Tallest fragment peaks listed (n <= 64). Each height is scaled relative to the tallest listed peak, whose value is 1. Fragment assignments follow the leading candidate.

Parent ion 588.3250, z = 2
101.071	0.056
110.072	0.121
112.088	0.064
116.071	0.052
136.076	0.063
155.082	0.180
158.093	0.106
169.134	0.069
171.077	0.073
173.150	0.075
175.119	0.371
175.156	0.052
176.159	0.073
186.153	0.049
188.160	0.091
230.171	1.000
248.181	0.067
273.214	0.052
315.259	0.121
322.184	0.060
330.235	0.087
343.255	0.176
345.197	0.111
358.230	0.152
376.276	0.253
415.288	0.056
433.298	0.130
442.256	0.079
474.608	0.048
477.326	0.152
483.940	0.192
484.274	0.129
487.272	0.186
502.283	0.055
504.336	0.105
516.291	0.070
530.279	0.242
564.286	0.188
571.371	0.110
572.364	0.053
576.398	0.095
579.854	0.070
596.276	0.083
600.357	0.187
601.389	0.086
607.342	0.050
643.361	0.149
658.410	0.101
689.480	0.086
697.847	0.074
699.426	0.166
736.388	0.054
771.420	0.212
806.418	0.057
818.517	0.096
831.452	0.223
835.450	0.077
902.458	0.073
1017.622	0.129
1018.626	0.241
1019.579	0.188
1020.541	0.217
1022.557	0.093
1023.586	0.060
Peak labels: y1 +R = 175.119, y7 = 831.452, b1 +[TMT6plex]-D = 345.197, b3 +GQ = 530.279, b4 +L = 643.361, b5 +Q = 771.420, b6 +M = 902.458, y1-NH3 = 158.093, a3 = 502.283, Q immonium = 101.071, R-NH3 immonium = 112.088, tag ion = 230.171
Possible sequences:
1. [TMT6plex]-DGQLQMVR (confidence 0.98)
Modified residues: a TMT 6/10/11-plex tag on the N-terminus | Molecular formula: C46[13C]4H87N14[15N]O15S | Mass error: +2.0 ppm | Cleavages seen: 6 of 7 | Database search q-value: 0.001 | Protein match: Tenascin-X (TNXB, P22105) | Location: 1919-1926 | Organism: Homo sapiens | Measured neutral mass: 1174.635 Da | Residues whose order the peaks leave open: G2-Q3

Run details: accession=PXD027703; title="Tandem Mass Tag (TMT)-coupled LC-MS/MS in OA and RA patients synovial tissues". Source organism: Homo sapiens. Sample details: run type: fraction series; material: synovial tissue; mixed groups: rheumatoid arthritis pools and osteoarthritis pools; extract: high pH reversed-phase peptide fraction. enzyme=trypsin. MS2 spectra: HCD, acquired on Q Exactive.